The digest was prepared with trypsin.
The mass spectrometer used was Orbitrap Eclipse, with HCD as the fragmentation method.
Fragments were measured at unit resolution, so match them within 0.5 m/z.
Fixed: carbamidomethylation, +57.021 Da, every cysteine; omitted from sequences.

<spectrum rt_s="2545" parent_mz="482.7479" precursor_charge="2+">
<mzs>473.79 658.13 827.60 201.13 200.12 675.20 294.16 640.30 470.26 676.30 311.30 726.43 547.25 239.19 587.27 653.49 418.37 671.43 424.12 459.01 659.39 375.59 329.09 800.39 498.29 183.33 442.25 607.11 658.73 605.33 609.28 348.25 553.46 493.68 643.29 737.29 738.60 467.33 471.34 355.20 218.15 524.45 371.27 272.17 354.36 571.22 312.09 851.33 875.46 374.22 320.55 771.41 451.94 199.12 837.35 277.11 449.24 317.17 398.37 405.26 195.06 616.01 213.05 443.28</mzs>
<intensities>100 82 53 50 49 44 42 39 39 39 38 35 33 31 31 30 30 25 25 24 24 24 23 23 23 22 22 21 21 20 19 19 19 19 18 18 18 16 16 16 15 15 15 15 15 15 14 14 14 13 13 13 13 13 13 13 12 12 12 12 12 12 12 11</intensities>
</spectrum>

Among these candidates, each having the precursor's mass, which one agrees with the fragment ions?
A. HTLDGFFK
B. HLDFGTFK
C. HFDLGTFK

Select A (HTLDGFFK).

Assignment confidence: 95%
Peak identities: b2+ (239.19); y2+ (294.16); b4-H2O+ (449.24); b4+ (467.33); p-H2O++ (473.79); y4+ (498.29); b5+ (524.45); b6+ (671.43); y6+ (726.43); b7-H2O+ (800.39); y7+ (827.60)